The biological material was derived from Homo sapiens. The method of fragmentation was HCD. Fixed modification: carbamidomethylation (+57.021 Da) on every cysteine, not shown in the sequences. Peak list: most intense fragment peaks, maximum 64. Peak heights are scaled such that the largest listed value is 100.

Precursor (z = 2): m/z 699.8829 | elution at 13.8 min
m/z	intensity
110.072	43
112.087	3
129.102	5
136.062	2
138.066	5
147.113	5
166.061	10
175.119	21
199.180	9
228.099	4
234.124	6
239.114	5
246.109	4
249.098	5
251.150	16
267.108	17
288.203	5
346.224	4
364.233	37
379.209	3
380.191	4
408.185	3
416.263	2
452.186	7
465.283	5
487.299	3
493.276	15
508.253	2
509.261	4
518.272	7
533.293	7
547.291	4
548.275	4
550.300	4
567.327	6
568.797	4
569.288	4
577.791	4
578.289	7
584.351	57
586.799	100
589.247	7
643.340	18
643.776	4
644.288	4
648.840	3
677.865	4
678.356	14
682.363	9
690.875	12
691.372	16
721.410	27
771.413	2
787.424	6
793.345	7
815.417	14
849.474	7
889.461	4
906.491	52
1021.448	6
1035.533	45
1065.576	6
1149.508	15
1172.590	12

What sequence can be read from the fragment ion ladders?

The precursor ion (m/z 699.8829, charge 2+) has a neutral mass of 1397.751 Da.

Stepping through the y ions from the C-terminus, beginning from water plus a proton (19.018):
y1 175.119: +156.101 = R
y2 288.203: +113.084 = L/I
y3 416.263: +128.060 = Q
y4 487.299: +71.036 = A
y5 584.351: +97.052 = P
y6 721.410: +137.059 = H
y7 849.474: +128.064 = Q
y8 906.491: +57.017 = G
y9 1035.533: +129.042 = E
y10 1172.590: +137.057 = H
What remains between the final y ion and the whole peptide (MH+)? 226.17 = perhaps L/I + L/I

The b ions, taken from the N-terminus, build up from a proton (1.007):
b? 364.233: +363.226 = a gap (residues unknown)
b? 493.276: +129.043 = E
b? 550.300: +57.024 = G
b? 678.356: +128.056 = Q
b? 815.417: +137.061 = H

The steps fix <gap 226.17>HEGQHPAQLR, where a mass stands for residues that they leave open. Mass does not tell L from I, so L stands for either.

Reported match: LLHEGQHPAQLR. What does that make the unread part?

The gap of 226.17 is LL, calculated 226.168.
Its calculated mass is 1397.753 Da, and the precursor gives 1397.751.

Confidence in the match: firm
Peak annotations:
mz,ion
586.799,y10(2+)
584.351,y5
906.491,y8
1035.533,y9
110.072,immonium H
364.233,b3
721.410,y6
175.119,y1
643.340,y11(2+)
267.108,internal HE
251.150,internal LH
691.372,precursor-NH3(2+)
493.276,b4
678.356,b6
815.417,b7
690.875,precursor-H2O(2+)
1172.590,y10
199.180,a2
578.289,y10-NH3(2+)
518.272,y9(2+)
849.474,y7
452.186,internal HEGQ
567.327,y5-NH3
787.424,a7
288.203,y2
465.283,a4
249.098,internal HE-H2O
239.114,internal HE-CO
380.191,internal LHE
346.224,b3-H2O
550.300,b5
509.261,y9-H2O(2+)
889.461,y8-NH3
577.791,y10-H2O(2+)
487.299,y4
112.087,immonium R-NH3
416.263,y3